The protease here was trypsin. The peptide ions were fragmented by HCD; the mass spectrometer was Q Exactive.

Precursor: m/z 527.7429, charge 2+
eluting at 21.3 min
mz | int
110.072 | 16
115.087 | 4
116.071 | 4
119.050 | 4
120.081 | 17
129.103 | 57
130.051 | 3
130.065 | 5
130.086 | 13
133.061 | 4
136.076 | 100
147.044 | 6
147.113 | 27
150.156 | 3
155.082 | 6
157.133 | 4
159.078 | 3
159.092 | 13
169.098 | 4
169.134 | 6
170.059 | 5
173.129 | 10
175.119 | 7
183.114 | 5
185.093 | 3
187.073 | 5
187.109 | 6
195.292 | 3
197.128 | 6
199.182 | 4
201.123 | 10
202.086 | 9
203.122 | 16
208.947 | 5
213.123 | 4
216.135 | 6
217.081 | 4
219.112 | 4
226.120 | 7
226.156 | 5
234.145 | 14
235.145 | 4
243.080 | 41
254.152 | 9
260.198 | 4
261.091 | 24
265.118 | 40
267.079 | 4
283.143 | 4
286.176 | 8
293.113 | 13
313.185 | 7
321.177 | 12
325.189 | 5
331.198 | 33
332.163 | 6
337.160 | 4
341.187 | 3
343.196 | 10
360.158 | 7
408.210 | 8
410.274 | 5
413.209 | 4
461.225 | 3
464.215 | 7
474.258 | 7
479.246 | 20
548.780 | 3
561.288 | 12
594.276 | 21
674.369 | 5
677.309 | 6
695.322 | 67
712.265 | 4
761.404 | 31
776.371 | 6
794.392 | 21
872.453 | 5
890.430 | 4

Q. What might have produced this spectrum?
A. [Acetyl]-SMVTDASSSK [99%]

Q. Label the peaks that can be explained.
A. 129.10 (y1-H2O) | 130.05 (b1) | 130.09 (y1-NH3) | 147.11 (y1) | 216.14 (y2-H2O) | 234.15 (y2) | 243.08 (b2-H2O) | 261.09 (b2) | 321.18 (y3) | 332.16 (a3) | 360.16 (b3) | 408.21 (y4) | 479.25 (y5) | 594.28 (y6) | 677.31 (y7-H2O) | 695.32 (y7) | 776.37 (y8-H2O) | 794.39 (y8)

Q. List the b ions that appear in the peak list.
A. b1, b2 and b3.

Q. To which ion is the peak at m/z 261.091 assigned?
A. At m/z 261.091: b2, corresponding to the first 2 residues (SM), charge 1+.

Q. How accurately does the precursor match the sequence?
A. m/z (calc) = 527.7397; error = +6.1 ppm.